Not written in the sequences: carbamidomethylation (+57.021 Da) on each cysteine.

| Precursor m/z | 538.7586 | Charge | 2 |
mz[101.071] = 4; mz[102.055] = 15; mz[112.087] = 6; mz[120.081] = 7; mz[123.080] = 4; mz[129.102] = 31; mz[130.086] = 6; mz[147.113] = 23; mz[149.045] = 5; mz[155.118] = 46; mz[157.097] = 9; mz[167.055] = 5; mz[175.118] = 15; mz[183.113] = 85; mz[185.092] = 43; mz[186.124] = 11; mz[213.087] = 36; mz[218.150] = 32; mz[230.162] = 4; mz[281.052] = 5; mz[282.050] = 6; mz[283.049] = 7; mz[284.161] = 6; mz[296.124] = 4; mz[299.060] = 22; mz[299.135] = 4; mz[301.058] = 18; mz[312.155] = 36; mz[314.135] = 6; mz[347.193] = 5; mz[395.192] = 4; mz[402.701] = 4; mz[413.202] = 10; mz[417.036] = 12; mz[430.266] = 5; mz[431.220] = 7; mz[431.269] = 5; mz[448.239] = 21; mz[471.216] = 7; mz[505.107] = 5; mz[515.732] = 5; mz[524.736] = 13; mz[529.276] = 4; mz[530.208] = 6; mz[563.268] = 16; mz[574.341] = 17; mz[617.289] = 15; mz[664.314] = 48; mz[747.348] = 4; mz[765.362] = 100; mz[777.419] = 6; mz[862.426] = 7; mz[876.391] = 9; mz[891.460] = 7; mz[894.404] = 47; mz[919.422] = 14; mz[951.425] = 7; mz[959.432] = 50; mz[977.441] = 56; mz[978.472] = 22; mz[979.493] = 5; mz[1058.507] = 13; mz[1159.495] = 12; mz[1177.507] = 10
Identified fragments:
102.055,Imm-E
129.102,y1-H2O
130.086,y1-NH3
147.113,y1
155.118,a2
183.113,b2
218.150,y2
284.161,a3
312.155,b3
347.193,y3
395.192,b4-H2O
413.202,b4
448.239,y4
563.268,y5
664.314,y6
747.348,y7-H2O
765.362,y7
876.391,y8-H2O
894.404,y8
951.425,y9
Putative IDs:
  [Delta:H(2)C(2)]-VGETTDTEAK | favoured, 75%
Neutral mass: 1075.503 Da

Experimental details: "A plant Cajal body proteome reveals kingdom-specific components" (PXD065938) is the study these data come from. organism=Nicotiana benthamiana. Sample details: material: leaf nuclear fractions and isolated Cajal bodies; extract: fluorescence-activated sorted nuclei and particles, crosslink reversed; method: label-free, Orbitrap Exploris 480, top20 HCD; pooled peak list. The protease used was trypsin. Processing: isotope clusters collapsed and converted to charge 1; other peaks left as measured.